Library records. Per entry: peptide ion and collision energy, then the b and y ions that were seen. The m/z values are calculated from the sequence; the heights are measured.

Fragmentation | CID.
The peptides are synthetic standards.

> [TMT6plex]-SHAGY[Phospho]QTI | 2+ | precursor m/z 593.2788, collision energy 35
233.150,300 "y2"
291.664,200 "b4^2+"
317.202,200 "b1"
361.208,300 "y3"
413.178,1801 "b5^2+"
454.261,1100 "b2"
477.208,10000 "b6^2+"
525.298,1100 "b3"
527.731,4600 "b7^2+"
582.320,1100 "b4"
661.259,200 "y5"
732.296,600 "y6"
825.349,1801 "b5"
869.355,100 "y7"
953.408,1200 "b6"

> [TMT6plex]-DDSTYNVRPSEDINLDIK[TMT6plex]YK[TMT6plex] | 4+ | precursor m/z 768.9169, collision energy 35
345.197,319 "b1"
376.276,638 "y1"
448.802,532 "y3^2+"
460.224,1489 "b2"
505.344,10000 "y4^2+"
539.339,958 "y2"
547.256,213 "b3"
562.858,638 "y5^2+"
590.793,1595 "b8^2+"
619.400,425 "y6^2+"
631.696,319 "y12^3+"
648.304,319 "b4"
676.421,638 "y7^2+"
682.836,319 "b10^2+"
716.753,319 "y14^3+"
732.963,5107 "y8^2+"
747.357,1595 "b11^2+"
754.767,1170 "y15^3+"
790.477,319 "y9^2+"
804.871,4893 "b12^2+"
809.121,213 "y16^3+"
811.367,319 "b5"
842.804,213 "y17^3+"
845.443,1702 "b18^3+"
854.998,425 "y10^2+"
861.413,425 "b13^2+"
871.814,2874 "y18^3+"
896.597,532 "y3"
898.514,319 "y11^2+"
899.797,851 "b19^3+"
910.157,1383 "y19^3+"
918.434,851 "b14^2+"
925.410,532 "b6"
947.040,3511 "y12^2+"
974.976,213 "b15^2+"
1009.681,213 "y4"
1024.479,638 "b7"
1025.091,213 "y13^2+"
1032.490,9683 "b16^2+"
1074.625,745 "y14^2+"
1089.032,213 "b17^2+"
1124.708,213 "y5"
1180.580,106 "b8"
1307.218,213 "y18^2+"

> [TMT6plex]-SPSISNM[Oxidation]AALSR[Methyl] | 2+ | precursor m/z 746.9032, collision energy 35
276.167,300 "y2"
317.202,9702 "b1"
389.251,500 "y3"
414.255,100 "b2"
460.288,700 "y4"
496.763,200 "y9^2+"
501.287,1300 "b3"
531.325,1200 "y5"
588.806,2500 "y11^2+"
614.371,4099 "b4"
678.360,800 "y6"
701.403,2600 "b5"
792.403,600 "y7"
815.446,5000 "b6"
879.435,2700 "y8"
962.481,700 "b7"
992.519,700 "y9"
1033.519,700 "b8"
1079.551,400 "y10"
1104.556,1500 "b9"
1176.604,10000 "y11"
1217.640,1100 "b10"
1304.672,1801 "b11"

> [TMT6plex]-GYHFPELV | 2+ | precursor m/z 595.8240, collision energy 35
231.170,300 "y2"
367.695,1100 "b4^2+"
416.221,400 "b5^2+"
450.255,400 "b2"
457.266,4299 "y4"
480.742,9502 "b6^2+"
537.284,9399 "b7^2+"
604.334,700 "y5"
734.382,10000 "b4"
741.393,100 "y6"
960.478,300 "b6"

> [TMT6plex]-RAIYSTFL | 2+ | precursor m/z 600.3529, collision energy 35
279.170,1300 "y2"
367.232,600 "b4^2+"
380.218,200 "y3"
386.271,400 "b1"
410.748,700 "b5^2+"
457.308,400 "b2"
461.271,3101 "b6^2+"
534.806,10000 "b7^2+"
570.393,1600 "b3"
630.313,200 "y5"
733.456,1000 "b4"
743.397,200 "y6"
820.488,600 "b5"
921.536,2900 "b6"
1068.604,800 "b7"

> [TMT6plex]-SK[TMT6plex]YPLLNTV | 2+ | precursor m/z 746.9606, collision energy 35
317.202,100 "b1"
467.792,300 "b4^2+"
524.334,5200 "b5^2+"
580.876,5898 "b6^2+"
637.897,10000 "b7^2+"
656.398,1000 "y6"
674.460,2100 "b2"
688.421,8701 "b8^2+"
819.461,400 "y7"
837.523,2300 "b3"
1047.660,900 "b5"
1160.744,1200 "b6"
1176.719,200 "y8"
1274.787,200 "b7"

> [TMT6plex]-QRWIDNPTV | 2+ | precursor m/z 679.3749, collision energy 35
219.134,100 "y2"
316.187,500 "y3"
358.229,200 "b1"
407.250,300 "b4^2+"
430.230,600 "y4"
464.764,10000 "b5^2+"
514.330,400 "b2"
521.785,1801 "b6^2+"
545.257,600 "y5"
570.312,1700 "b7^2+"
620.835,3899 "b8^2+"
658.341,200 "y6"
700.409,100 "b3"
813.493,1000 "b4"
928.520,2700 "b5"
1000.521,300 "y8"
1042.563,1100 "b6"